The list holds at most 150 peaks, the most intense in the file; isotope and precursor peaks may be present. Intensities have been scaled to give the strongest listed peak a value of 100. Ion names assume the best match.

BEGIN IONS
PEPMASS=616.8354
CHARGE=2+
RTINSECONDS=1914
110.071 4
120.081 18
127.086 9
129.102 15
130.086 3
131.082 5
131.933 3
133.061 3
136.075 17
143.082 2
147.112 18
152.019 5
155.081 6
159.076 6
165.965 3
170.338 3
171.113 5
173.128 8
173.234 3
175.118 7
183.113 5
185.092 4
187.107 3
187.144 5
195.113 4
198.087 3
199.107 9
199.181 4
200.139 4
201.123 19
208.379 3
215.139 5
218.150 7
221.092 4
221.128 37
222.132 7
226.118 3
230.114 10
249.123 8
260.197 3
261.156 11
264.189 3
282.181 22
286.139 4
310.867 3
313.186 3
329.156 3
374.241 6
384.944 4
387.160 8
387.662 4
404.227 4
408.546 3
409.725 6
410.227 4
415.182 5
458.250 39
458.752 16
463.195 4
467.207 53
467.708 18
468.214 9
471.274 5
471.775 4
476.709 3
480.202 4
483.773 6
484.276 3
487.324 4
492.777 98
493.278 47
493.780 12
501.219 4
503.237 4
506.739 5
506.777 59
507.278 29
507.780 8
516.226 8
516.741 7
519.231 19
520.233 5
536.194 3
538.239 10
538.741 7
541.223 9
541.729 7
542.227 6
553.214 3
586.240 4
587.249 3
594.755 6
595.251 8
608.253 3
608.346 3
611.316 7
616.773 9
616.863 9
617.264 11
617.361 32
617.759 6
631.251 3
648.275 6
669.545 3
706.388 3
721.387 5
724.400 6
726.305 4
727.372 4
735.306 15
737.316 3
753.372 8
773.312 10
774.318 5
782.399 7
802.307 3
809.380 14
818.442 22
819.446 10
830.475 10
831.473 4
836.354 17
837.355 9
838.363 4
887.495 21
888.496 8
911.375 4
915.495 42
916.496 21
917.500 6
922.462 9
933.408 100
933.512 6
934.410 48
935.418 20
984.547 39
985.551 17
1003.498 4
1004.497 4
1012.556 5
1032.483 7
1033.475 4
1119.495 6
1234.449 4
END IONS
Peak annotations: 147.11 y1 +K | 261.16 y2 +N | 374.24 y3 +I | 487.32 y4 +I | 830.48 y8 | 887.50 y9 +G | 984.55 y10 +P | 492.78 y10++ | 249.12 b2 +TF | 129.10 y1-H2O | 130.09 y1-NH3 | 483.77 y10-H2O++ | 221.13 a2 | 120.08 F immonium | 222.13 a2 M+1 | 484.28 y10-H2O++ M+1 | 493.28 y10++ M+1 | 493.78 y10++ M+2 | 831.47 y8 M+1 | 888.50 y9 M+1 | 985.55 y10 M+1
Plausible peptides:
* TFPGGTGQIINK [0.99]
Formula: C55H89N15O17
Calculated mass: 1231.6561 Da
Bond coverage: 7 of 11
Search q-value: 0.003
Source protein: Polypeptide N-acetylgalactosaminyltransferase 1 (Galnt1, O08912)
Protein positions: 353-364
Protein's organism: Mus musculus
Precursor neutral mass: 1231.656 Da
Peptide ends: one end was not made by the enzyme

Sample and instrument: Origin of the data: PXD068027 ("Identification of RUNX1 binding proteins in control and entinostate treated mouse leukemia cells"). Species: Mus musculus. Recorded for this sample: strain: CM+ leukemia cells (Cbfb+/56M, Mx1-Cre+), mixed C57BL/6;129S background; material: leukemia cells, nuclear lysate; health: acute myeloid leukemia; treatment: vehicle (DMSO); time: 24 h; extract: anti-RUNX1 immunoprecipitation. Peptides were generated by digestion with trypsin. Run on Orbitrap Fusion Lumos, fragmented with HCD.